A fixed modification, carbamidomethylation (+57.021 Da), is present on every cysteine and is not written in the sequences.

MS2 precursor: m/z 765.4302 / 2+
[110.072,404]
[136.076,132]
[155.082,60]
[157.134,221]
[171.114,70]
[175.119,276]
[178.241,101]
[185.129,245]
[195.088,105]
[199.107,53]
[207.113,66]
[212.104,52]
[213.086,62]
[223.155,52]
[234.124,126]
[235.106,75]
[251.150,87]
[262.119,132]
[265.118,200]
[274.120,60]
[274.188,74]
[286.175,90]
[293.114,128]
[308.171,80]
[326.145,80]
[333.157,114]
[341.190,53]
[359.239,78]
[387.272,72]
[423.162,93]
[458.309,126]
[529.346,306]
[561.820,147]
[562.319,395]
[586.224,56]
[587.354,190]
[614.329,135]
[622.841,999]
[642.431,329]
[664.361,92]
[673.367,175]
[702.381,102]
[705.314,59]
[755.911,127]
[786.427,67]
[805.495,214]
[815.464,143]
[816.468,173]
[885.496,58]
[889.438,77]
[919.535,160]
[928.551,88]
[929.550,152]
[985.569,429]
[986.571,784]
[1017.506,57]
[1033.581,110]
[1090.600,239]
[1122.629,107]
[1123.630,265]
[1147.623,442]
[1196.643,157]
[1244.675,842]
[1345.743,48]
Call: ALTPGGNNYLAAIVR, probability 90%
Precursor mass error: +6.3 ppm; Bonds covered: 13 of 14; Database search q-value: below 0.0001; Observed mass: 1528.846 Da
Fragment annotation: 136.076 imm(Y); 155.082 int. PG; 157.134 a2; 171.114 int. TP-CO; 175.119 y1; 185.129 b2; 199.107 int. TP; 212.104 int. PGG; 274.188 y2; 286.175 b3; 326.145 int. PGGN; 387.272 y3; 458.309 y4; 529.346 y5; 614.329 y12-NH3²⁺; 622.841 y12²⁺; 642.431 y6; 664.361 y13-H2O²⁺; 673.367 y13²⁺; 805.495 y7; 919.535 y8; 1033.581 y9; 1090.600 y10; 1147.623 y11; 1244.675 y12

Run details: The origin of the sample is Moorella thermoacetica ATCC 39073. Recorded for this sample: strain: ATCC 39073. Protein cleavage by trypsin. Measured on Orbitrap Fusion Lumos (HCD).